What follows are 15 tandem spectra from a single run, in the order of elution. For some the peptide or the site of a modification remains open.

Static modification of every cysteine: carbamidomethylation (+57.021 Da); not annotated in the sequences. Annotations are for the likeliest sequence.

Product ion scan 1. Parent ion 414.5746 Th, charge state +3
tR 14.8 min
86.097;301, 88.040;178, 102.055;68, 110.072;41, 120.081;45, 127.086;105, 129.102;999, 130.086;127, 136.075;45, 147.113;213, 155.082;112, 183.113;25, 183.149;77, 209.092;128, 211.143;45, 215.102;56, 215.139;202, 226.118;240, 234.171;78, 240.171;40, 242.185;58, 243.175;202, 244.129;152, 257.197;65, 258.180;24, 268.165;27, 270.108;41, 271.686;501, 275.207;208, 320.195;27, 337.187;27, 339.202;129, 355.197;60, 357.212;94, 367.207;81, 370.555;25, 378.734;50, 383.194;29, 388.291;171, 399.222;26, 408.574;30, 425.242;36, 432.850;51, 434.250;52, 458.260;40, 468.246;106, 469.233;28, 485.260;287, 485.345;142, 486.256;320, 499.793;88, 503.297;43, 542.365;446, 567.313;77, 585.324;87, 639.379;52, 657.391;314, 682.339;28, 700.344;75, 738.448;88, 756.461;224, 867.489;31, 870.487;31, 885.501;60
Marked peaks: 86.10 (immonium L/I); 129.10 (y1-H2O); 130.09 (y1-NH3); 147.11 (y1); 243.18 (y4²⁺); 257.20 (y2-H2O); 258.18 (y2-NH3); 268.17 (internal GPL); 271.69 (y5²⁺); 275.21 (y2); 388.29 (y3); 485.35 (y4); 542.37 (y5)
Ranking:
1. SNSKGPQGPLKK with an M+1 precursor (40%)

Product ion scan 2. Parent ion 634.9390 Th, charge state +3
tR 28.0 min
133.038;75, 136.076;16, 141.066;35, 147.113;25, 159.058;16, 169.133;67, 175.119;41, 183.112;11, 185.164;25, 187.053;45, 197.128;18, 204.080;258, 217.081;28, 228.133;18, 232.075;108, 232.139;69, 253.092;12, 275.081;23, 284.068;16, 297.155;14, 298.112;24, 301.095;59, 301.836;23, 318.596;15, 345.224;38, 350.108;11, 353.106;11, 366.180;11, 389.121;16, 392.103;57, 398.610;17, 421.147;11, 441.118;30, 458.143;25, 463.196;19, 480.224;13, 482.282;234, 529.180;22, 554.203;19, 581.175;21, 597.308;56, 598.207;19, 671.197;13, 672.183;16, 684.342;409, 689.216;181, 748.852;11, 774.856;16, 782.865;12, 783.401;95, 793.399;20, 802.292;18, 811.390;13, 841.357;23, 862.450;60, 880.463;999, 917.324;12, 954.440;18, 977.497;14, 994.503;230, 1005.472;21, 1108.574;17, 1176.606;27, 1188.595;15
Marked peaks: none made
Ranking: unassigned

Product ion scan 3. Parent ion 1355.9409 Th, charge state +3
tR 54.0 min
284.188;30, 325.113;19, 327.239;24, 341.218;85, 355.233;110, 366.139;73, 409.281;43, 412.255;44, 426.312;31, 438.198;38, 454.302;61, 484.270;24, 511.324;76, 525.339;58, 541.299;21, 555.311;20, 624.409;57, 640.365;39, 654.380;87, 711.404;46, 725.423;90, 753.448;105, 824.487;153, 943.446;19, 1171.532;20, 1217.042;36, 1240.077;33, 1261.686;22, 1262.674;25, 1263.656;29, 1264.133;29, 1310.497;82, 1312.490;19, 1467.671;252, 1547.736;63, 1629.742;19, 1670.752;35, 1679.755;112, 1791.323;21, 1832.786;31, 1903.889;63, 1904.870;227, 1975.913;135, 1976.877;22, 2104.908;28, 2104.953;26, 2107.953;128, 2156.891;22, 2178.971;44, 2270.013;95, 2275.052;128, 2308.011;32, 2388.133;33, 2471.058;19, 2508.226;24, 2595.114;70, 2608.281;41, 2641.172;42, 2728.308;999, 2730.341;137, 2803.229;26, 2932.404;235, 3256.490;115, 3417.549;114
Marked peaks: none made
Ranking: unknown

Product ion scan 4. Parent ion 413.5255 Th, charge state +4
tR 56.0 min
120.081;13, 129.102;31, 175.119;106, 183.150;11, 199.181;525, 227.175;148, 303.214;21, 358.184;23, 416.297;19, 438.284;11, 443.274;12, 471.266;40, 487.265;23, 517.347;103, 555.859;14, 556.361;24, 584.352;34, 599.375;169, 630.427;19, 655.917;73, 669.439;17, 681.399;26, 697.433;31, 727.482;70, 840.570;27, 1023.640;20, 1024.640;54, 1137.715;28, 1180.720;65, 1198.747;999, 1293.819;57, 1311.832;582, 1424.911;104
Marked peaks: none made
Ranking: not identified
Seems to contain ions of: LLLISNRLPITIKR, charge 4, m/z 413.28; its peaks: 175.12 (y1); 227.18 (b2); 303.21 (y2); 416.30 (y3); 517.35 (y4); 630.43 (y5); 727.48 (y6); 840.57 (y7)

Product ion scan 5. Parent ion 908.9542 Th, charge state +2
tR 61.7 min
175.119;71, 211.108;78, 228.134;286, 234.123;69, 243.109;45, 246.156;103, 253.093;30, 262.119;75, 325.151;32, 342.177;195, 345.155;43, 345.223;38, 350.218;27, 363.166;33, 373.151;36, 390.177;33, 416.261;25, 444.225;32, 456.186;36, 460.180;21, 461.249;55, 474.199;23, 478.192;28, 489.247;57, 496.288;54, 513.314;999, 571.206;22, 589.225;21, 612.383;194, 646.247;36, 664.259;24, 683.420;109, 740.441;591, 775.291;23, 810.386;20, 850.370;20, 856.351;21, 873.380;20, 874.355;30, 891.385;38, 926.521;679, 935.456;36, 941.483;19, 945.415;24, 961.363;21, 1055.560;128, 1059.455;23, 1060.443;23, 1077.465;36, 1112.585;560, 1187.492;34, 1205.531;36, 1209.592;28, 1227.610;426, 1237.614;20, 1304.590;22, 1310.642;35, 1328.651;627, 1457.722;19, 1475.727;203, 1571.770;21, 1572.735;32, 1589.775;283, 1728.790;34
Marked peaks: none made
Ranking: no peptide assigned

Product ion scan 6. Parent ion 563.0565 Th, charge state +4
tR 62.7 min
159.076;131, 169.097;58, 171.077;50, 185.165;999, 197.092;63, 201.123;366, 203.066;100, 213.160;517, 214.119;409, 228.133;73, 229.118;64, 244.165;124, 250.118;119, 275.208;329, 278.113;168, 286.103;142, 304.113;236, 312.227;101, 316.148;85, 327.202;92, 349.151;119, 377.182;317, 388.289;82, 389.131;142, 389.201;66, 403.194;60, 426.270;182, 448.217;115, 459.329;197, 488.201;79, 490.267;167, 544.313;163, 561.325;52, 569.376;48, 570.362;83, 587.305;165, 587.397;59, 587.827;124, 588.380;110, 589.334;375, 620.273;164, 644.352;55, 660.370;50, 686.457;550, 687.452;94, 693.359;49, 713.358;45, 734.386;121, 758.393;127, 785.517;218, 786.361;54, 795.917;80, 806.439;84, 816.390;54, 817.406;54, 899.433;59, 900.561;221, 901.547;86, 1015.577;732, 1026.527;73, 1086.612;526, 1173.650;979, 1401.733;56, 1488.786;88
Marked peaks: none made
Ranking: unknown
Seems to contain ions of: VIVNYATSDISANDVVQAIKK, charge 4, m/z 562.81; its peaks: 213.16 (b2); 275.21 (y2); 312.23 (b3); 388.29 (y3); 426.27 (b4); 459.33 (y4); 589.33 (b5); 660.37 (b6); 686.46 (y6)

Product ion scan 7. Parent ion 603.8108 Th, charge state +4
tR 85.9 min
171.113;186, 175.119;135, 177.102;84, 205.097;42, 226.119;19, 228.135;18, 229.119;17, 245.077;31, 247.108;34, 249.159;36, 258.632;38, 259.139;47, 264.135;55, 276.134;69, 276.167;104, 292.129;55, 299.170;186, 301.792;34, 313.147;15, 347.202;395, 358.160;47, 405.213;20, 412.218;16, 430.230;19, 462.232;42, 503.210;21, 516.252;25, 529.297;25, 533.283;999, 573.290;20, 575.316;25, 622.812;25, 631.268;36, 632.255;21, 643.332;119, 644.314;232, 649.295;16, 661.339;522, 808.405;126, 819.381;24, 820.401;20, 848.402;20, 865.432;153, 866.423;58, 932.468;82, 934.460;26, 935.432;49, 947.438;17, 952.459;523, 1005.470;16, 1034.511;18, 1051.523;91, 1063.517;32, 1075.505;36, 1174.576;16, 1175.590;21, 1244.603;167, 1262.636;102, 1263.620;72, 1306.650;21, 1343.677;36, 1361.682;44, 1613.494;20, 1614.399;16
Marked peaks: none made
Ranking: no confident match

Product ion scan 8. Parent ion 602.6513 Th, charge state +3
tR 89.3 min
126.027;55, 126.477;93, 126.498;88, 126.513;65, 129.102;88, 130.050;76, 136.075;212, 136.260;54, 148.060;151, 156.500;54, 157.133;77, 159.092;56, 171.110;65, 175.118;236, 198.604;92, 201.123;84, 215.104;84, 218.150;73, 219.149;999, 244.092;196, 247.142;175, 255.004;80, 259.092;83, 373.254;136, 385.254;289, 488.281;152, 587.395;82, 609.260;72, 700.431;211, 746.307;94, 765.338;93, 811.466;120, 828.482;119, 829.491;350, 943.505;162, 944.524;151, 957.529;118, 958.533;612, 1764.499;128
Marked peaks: none made
Ranking: not identified

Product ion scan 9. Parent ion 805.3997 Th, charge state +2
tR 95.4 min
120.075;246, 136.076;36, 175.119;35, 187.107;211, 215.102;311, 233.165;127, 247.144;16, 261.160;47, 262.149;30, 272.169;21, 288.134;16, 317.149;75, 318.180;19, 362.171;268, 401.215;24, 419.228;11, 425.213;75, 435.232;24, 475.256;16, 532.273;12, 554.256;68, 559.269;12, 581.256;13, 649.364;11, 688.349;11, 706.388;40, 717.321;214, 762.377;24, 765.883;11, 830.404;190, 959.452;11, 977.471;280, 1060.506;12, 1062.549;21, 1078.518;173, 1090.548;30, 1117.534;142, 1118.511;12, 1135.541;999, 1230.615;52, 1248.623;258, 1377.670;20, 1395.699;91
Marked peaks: none made
Ranking: no peptide assigned

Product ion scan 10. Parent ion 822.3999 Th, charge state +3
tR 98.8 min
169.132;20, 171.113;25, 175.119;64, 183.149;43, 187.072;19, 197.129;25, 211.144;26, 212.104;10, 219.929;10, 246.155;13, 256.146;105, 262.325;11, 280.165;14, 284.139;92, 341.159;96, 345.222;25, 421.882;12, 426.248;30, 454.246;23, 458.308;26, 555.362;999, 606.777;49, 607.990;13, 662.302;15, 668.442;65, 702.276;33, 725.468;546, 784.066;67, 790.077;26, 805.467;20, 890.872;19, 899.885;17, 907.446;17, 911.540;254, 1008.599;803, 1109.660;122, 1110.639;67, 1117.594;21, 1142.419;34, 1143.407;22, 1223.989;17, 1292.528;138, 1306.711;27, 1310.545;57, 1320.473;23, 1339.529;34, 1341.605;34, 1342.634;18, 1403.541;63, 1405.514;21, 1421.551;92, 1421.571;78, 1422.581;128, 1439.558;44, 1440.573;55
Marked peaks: none made
Ranking: none found

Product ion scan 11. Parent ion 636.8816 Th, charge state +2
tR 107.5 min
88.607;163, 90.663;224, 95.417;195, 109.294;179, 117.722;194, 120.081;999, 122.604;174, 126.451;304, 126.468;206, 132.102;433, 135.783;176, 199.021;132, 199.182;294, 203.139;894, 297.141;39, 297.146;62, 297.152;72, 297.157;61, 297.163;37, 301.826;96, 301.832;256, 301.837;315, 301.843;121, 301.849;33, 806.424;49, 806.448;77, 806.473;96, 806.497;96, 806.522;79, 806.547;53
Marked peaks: none made
Ranking: none found

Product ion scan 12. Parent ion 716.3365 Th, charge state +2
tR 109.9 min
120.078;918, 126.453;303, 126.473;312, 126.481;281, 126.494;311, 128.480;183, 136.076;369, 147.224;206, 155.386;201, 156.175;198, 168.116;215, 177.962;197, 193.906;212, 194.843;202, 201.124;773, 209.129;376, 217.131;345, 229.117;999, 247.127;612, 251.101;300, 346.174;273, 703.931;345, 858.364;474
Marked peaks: none made
Ranking: none found

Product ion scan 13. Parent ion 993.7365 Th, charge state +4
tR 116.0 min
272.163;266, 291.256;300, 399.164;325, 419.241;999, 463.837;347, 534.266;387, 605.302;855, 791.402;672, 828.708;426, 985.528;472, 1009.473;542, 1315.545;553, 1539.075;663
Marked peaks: 399.16 (internal PWD); 419.24 (y3); 534.27 (y4); 605.30 (y5); 791.40 (y7); 1009.47 (y9)
Ranking:
1. AKEHITDGQPWDPISAVTAALVEDLGTM[Oxidation]AM[Oxidation]SVADFPR (60%)

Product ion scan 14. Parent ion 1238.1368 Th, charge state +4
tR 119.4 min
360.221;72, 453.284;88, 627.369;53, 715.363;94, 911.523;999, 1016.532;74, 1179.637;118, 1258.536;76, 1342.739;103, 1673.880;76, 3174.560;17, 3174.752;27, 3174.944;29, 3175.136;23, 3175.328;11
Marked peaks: none made
Ranking: not identified

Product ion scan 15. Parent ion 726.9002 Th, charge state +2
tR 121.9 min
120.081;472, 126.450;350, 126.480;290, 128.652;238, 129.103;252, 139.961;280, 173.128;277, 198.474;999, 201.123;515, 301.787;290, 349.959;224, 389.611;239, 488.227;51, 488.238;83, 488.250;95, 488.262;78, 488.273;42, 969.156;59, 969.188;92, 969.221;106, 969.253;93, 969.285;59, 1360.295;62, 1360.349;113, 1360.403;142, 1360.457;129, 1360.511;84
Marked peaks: none made
Ranking: no confident match

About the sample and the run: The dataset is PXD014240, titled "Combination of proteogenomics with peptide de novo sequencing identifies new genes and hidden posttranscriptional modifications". Source species: Sordaria macrospora. Sample conditions: strain: R19027 (wild type); genotype: wild type; genome: PRJNA391581; material: mycelium; time: 7 days; medium: BMM liquid medium; method: trypsin digestion, pH 8. The proteins had been digested by trypsin.